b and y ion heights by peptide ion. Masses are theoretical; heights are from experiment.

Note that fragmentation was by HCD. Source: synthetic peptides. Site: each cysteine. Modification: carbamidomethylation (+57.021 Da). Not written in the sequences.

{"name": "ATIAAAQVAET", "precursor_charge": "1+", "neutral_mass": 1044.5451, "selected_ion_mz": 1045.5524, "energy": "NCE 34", "mz_values": [120.066, 173.092, 249.108, 286.176, 320.145, 357.213, 419.214, 428.250, 499.287, 547.272, 627.346, 726.414, 797.452], "intensity_values": [1, 15, 4, 58, 2, 100, 2, 72, 43, 3, 20, 13, 2], "assignment": ["y1", "b2", "y2", "b3", "y3", "b4", "y4", "b5", "b6", "y5", "b7", "b8", "b9"]}

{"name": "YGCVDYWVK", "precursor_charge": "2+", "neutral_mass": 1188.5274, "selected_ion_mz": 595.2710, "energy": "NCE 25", "mz_values": [147.113, 221.092, 246.181, 355.679, 381.123, 432.261, 480.191, 485.229, 513.739, 595.218, 595.324, 710.351, 758.281, 809.419, 944.361, 969.450, 1026.471, 1043.429], "intensity_values": [31, 44, 20, 1, 71, 17, 8, 85, 4, 14, 33, 87, 4, 84, 6, 62, 100, 8], "assignment": ["y1", "b2", "y2", "y5^2", "b3", "y3", "b4", "y7^2", "y8^2", "b5", "y4", "y5", "b6", "y6", "b7", "y7", "y8", "b8"]}

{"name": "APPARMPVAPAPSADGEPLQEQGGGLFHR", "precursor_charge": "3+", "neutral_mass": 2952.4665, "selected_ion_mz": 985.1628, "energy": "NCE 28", "mz_values": [169.097, 175.119, 266.150, 312.178, 337.187, 410.729, 446.247, 459.246, 493.288, 494.773, 500.752, 530.292, 564.781, 572.330, 578.818, 621.323, 622.334, 624.329, 629.352, 657.853, 669.849, 686.373, 715.366, 721.381, 734.371, 743.395, 743.877, 762.881, 808.398, 820.450, 855.913, 856.925, 871.453, 891.487, 913.467, 947.956, 977.496, 983.474, 988.540, 1000.496, 1032.001, 1059.577, 1067.519, 1128.554, 1165.580, 1241.639, 1243.662, 1314.699, 1321.655, 1338.691, 1344.669, 1393.196, 1429.726, 1467.734, 1486.747, 1524.755, 1615.790, 1639.782, 1710.819, 1797.851, 1894.904], "intensity_values": [25, 23, 5, 18, 2, 8, 8, 17, 7, 12, 2, 8, 7, 3, 3, 4, 4, 12, 7, 3, 100, 14, 2, 2, 2, 46, 4, 11, 14, 38, 4, 3, 45, 87, 2, 31, 3, 4, 9, 50, 9, 79, 6, 35, 3, 11, 7, 6, 8, 98, 2, 19, 19, 5, 7, 15, 36, 8, 3, 3, 4], "assignment": ["b2", "y1", "b3", "y2", "b4", "b8^2", "b9^2", "y3", "b5", "b10^2", "y9^2", "b11^2", "y10^2", "y4", "b12^2", "y11^2", "b13^2", "b6", "y5", "b14^2", "y12^2", "y6", "b15^2", "b7", "y13^2", "y7", "b16^2", "y14^2", "b17^2", "b8", "y16^2", "b18^2", "y8", "b9", "b19^2", "y18^2", "b20^2", "y19^2", "b10", "y9", "y20^2", "b11", "y21^2", "y10", "y23^2", "y11", "b13", "b14", "b27^2", "y12", "y26^2", "y27^2", "b15", "y13", "b16", "y14", "b17", "y15", "y16", "y17", "y18"]}

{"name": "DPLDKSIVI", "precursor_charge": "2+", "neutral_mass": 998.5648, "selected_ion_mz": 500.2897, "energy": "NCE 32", "mz_values": [132.102, 213.087, 231.170, 326.171, 328.666, 385.208, 441.198, 442.776, 559.381, 569.293, 656.325, 674.408, 769.409, 787.492, 868.477], "intensity_values": [100, 36, 46, 37, 2, 4, 36, 14, 7, 25, 50, 20, 61, 15, 29], "assignment": ["y1", "b2", "y2", "b3", "b6^2", "b7^2", "b4", "y8^2", "y5", "b5", "b6", "y6", "b7", "y7", "b8"]}

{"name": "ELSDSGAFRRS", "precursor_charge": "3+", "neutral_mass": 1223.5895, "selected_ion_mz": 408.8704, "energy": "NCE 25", "mz_values": [106.050, 243.134, 347.193, 390.709, 448.223, 491.739, 548.281], "intensity_values": [12, 1, 9, 32, 27, 100, 5], "assignment": ["y1", "b2", "y6^2", "y7^2", "y8^2", "y9^2", "y10^2"]}

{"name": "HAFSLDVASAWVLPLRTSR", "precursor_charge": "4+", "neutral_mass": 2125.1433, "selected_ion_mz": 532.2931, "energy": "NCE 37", "mz_values": [175.119, 209.103, 356.172, 365.222, 421.764, 443.204, 471.298, 564.338, 599.856, 643.372, 671.315, 678.891, 728.425, 729.437, 770.383], "intensity_values": [28, 25, 10, 24, 38, 18, 41, 84, 46, 82, 100, 44, 12, 18, 22], "assignment": ["y1", "b2", "b3", "y6^2", "y7^2", "b4", "y8^2", "y9^2", "y10^2", "y11^2", "b6", "y12^2", "y13^2", "y6", "b7"]}

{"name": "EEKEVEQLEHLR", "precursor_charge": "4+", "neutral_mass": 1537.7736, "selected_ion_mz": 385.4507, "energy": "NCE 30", "mz_values": [175.119, 213.135, 223.134, 277.656, 288.203, 334.198, 387.187, 398.227, 425.262, 427.570, 462.749, 512.283, 516.230, 554.305, 576.804, 615.298, 667.389, 795.447, 924.490], "intensity_values": [47, 32, 1, 12, 63, 30, 5, 8, 100, 1, 9, 3, 5, 93, 1, 1, 50, 6, 2], "assignment": ["y1", "y3^2", "y5^3", "y4^2", "y2", "y5^2", "b3", "y6^2", "y3", "y10^3", "y7^2", "y8^2", "b4", "y4", "y9^2", "b5", "y5", "y6", "y7"]}

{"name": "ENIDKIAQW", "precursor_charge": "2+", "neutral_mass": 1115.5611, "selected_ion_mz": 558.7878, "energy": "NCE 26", "mz_values": [205.097, 244.093, 333.156, 357.177, 404.193, 517.277, 600.299, 645.372, 713.383, 760.399, 784.420, 873.483, 912.479, 987.526], "intensity_values": [100, 13, 6, 1, 2, 1, 1, 2, 2, 17, 6, 11, 9, 2], "assignment": ["y1", "b2", "y2", "b3", "y3", "y4", "b5", "y5", "b6", "y6", "b7", "y7", "b8", "y8"]}

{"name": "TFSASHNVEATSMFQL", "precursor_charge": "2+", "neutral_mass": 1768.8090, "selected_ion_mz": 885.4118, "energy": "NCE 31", "mz_values": [132.102, 249.123, 260.160, 336.155, 407.229, 487.222, 522.741, 573.265, 616.781, 625.301, 631.283, 682.301, 726.349, 745.326, 755.835, 844.395, 926.429, 973.437, 1044.474, 1145.522, 1232.554, 1363.595, 1510.663], "intensity_values": [10, 25, 67, 7, 29, 30, 37, 16, 7, 3, 26, 6, 3, 69, 3, 89, 3, 100, 88, 47, 44, 48, 36], "assignment": ["y1", "b2", "y2", "b3", "y3", "b9^2", "b10^2", "b11^2", "b12^2", "y5", "b6", "b13^2", "y6", "b7", "b14^2", "b8", "y8", "b9", "b10", "b11", "b12", "b13", "b14"]}

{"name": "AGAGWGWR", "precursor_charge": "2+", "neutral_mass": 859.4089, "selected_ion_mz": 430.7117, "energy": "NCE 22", "mz_values": [129.066, 175.119, 200.103, 257.124, 302.653, 331.164, 361.198, 366.682, 395.193, 418.220, 443.204, 500.225, 604.299, 661.320, 686.305, 732.358, 789.379], "intensity_values": [34, 6, 25, 16, 14, 7, 8, 32, 14, 81, 16, 1, 46, 100, 2, 38, 34], "assignment": ["b2", "y1", "b3", "b4", "y4^2", "y5^2", "y2", "y6^2", "y7^2", "y3", "b5", "b6", "y4", "y5", "b7", "y6", "y7"]}

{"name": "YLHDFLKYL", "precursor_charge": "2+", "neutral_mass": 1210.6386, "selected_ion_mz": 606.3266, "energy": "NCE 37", "mz_values": [132.102, 277.155, 295.165, 414.214, 423.260, 459.248, 468.253, 529.241, 536.344, 540.779, 676.309, 683.413, 789.393, 798.440, 917.488, 935.499], "intensity_values": [22, 12, 93, 73, 29, 9, 20, 100, 5, 3, 96, 6, 51, 7, 10, 9], "assignment": ["y1", "b2", "y2", "b3", "y3", "b7^2", "y7^2", "b4", "y4", "b8^2", "b5", "y5", "b6", "y6", "b7", "y7"]}